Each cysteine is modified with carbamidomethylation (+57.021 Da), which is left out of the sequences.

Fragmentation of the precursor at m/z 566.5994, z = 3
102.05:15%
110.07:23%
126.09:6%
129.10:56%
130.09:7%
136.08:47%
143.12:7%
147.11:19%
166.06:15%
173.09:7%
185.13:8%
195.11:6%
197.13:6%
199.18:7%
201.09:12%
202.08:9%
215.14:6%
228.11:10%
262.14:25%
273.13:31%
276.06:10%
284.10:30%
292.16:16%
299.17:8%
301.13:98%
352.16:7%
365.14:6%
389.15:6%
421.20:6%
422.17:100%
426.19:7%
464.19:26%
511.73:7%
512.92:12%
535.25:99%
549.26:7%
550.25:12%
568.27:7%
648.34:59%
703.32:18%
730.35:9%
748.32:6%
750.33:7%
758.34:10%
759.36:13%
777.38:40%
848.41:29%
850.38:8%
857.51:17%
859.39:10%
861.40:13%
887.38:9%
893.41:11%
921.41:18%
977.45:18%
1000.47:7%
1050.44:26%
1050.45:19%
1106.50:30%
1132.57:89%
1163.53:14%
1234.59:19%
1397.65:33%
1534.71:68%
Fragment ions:
147.11 → y1 +K
262.14 → y2 +D
422.17 → y3 +C
535.25 → y4 +I
648.34 → y5 +I
777.38 → y6 +E
848.41 → y7 +A
977.45 → y8 +E
1106.50 → y9 +E
1234.59 → y10 +K
1397.65 → y11 +Y
1534.71 → y12 +H
301.13 → b2 +YH
464.19 → b3 +Y
921.41 → b7
1050.45 → b8 +E
1163.53 → b9 +I
129.10 → y1-H2O
130.09 → y1-NH3
759.36 → y6-H2O
703.32 → b5-H2O
352.16 → b5-H2O++
273.13 → a2
893.41 → a7
173.09 → internal-EA-CO
201.09 → internal-EA
276.06 → internal-CD
292.16 → internal-YK
389.15 → internal-ICD
421.20 → internal-YKE
550.25 → internal-YKEE
102.05 → Imm-E
110.07 → Imm-H
136.08 → Imm-Y
Proposed sequence: YHYKEEAEIICDK 0.99
Modified residues: only the fixed ones; Molecular formula: C75H112N18O25S; Theoretical neutral mass: 1696.7767 Da; Precursor error: -0.2 ppm; Matched intensity: 73%; Cleavages seen: 12 of 12; Measured neutral mass: 1696.776 Da; Residues whose order the peaks leave open: none

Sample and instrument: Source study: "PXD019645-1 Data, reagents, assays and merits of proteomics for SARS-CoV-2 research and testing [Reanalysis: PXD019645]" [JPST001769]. Proteolysis was carried out with trypsin. MS used: Orbitrap Fusion Lumos.